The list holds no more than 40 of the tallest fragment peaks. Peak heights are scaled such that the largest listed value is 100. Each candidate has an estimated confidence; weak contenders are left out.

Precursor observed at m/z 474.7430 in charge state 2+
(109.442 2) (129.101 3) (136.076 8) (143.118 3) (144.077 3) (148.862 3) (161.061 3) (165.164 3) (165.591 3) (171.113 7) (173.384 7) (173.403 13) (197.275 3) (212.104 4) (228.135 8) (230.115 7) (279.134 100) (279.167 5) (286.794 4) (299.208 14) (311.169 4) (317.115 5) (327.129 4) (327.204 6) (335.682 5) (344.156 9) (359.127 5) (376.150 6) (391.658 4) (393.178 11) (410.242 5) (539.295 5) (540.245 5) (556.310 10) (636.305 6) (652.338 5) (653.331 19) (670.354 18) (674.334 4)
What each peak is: [(279.134, "y2"), (393.178, "y3"), (171.113, "b2"), (228.135, "b3"), (327.204, "b4"), (556.310, "b6"), (670.354, "b7"), (376.150, "y3-17"), (410.242, "b5-18"), (652.338, "b7-18"), (653.331, "b7-17"), (143.118, "a2"), (299.208, "a4"), (212.104, "int NP"), (230.115, "int TQ"), (344.156, "int TQN"), (136.076, "imm Y")]
Interpretation: LGGVTQNPY [98%]
Mods: none
Formula: C42H65N11O14
Precursor mass error: +0.2 ppm
Intensity explained: 71%
Bond coverage: 5 of 8
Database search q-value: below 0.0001
Source protein: Periplasmic oligopeptide-binding protein (oppA, A0A0D8FXN5)
Position in protein: 606-614
Neutral mass: 947.471 Da

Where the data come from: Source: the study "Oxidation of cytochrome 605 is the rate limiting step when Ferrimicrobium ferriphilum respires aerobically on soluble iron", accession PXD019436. Organism of origin: Ferrimicrobium acidiphilum DSM 19497. Sample conditions: run type: fraction series; strain: DSM 19497; material: cells; fraction: basic reverse phase fraction 01. The enzyme used for digestion was trypsin. Fragmentation by HCD; spectra measured on Orbitrap Fusion.